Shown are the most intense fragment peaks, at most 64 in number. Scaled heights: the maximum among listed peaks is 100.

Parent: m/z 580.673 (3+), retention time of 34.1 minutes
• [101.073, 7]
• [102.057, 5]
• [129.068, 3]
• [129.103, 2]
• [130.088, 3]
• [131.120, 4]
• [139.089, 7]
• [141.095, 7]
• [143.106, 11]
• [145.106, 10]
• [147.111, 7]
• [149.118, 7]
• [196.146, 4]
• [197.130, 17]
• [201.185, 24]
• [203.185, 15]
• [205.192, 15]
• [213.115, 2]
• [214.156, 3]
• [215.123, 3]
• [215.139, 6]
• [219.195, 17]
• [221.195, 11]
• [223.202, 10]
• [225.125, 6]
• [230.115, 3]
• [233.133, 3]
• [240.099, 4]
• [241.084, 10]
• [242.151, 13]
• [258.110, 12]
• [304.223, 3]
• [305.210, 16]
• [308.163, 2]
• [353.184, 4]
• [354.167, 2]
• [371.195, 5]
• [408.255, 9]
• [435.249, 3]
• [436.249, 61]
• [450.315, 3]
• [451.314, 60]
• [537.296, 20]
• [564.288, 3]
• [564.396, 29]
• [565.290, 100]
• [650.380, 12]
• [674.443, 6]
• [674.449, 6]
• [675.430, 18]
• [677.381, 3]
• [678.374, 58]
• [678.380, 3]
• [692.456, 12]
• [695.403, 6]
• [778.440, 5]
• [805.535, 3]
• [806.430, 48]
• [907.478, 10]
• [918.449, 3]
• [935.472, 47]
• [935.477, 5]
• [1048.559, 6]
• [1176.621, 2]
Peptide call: [iTRAQ8plex]-MEIQEIQLK[iTRAQ8plex]
Conf.: favoured
Next best: [iTRAQ8plex]-MELQEIQLK[iTRAQ8plex], outside chance
Mass alone cannot separate the I and L versions.
Fragment ions (best match):
mz,ion
565.290,b2
436.249,b1
451.314,y1
806.430,b4
564.396,y2
537.296,a2
675.430,y3-17
305.210,intact tag
650.380,a3
692.456,y3
907.478,a5
408.255,a1
1048.559,b6
674.443,y3-18
778.440,a4
935.477,b5
678.380,b3
918.449,b5-17
805.535,y4
1176.621,b7

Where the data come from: Taxon: Felis catus. Experimental condition: time: 7 days post-infection. Proteins were proteolysed with trypsin. Analysis was carried out on TripleTOF 5600.